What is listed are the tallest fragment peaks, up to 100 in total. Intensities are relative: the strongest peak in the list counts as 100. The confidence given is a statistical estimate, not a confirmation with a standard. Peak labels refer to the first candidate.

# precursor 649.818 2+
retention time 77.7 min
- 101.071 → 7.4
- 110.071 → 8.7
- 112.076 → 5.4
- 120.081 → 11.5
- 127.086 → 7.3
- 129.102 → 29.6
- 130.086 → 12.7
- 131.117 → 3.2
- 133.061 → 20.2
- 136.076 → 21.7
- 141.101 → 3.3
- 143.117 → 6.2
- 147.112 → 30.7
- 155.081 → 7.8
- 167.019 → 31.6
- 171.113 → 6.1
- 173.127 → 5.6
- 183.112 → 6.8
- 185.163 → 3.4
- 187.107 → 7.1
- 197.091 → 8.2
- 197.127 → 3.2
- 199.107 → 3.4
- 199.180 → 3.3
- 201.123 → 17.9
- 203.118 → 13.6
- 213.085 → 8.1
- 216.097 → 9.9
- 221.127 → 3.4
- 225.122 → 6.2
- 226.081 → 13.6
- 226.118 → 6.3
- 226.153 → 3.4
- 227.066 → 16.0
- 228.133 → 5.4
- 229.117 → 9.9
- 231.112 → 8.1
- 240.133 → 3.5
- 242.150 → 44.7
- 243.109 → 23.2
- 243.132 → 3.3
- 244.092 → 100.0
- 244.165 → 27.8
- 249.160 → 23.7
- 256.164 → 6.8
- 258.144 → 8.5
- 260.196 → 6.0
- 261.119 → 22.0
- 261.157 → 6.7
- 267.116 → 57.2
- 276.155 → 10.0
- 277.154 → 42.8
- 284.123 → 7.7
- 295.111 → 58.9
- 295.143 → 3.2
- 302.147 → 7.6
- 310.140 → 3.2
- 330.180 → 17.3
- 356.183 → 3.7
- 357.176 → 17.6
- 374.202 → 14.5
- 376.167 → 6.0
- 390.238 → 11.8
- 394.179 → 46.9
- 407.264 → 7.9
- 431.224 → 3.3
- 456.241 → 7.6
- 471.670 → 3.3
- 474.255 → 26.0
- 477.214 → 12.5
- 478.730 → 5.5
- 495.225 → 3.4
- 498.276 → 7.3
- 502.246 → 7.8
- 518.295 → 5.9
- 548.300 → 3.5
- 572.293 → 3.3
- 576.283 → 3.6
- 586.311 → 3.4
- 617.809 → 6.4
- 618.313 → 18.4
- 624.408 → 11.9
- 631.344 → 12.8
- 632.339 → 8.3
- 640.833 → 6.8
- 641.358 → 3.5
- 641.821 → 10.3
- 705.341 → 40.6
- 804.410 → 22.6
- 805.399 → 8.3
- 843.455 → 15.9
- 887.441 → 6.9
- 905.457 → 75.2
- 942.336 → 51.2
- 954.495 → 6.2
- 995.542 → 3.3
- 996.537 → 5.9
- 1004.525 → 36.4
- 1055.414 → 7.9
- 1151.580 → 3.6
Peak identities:
- 147.112: y1
- 276.155: y2
- 474.255: y4
- 618.313: y6
- 705.341: y7
- 804.410: y8
- 905.457: y9
- 1004.525: y10
- 295.111: b2
- 394.179: b3
- 495.225: b4
- 129.102: y1-H2O
- 130.086: y1-NH3
- 258.144: y2-H2O
- 456.241: y4-H2O
- 887.441: y9-H2O
- 231.112: b2-CH4SO
- 330.180: b3-CH4SO
- 376.167: b3-H2O
- 477.214: b4-H2O
- 576.283: b5-H2O
- 267.116: a2
- 120.081: immonium F
ID: M[Oxidation]FVTVSGSPTEK
Match confidence: confident
Modified residues: oxidation on M1
Formula: C56H91N13O20S
Calculated mass: 1297.6224 Da
Intensity explained: 39%
Cleavages seen: 8 of 11
From protein: LRP chaperone MESD (MESD, Q14696)
Location: 116-127
Organism: Homo sapiens

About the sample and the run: Sample source (organism): Homo sapiens. Sample conditions: material: colorectal tissue, microdissected cells (FFPE); clinical group: adenoma. These are HCD spectra.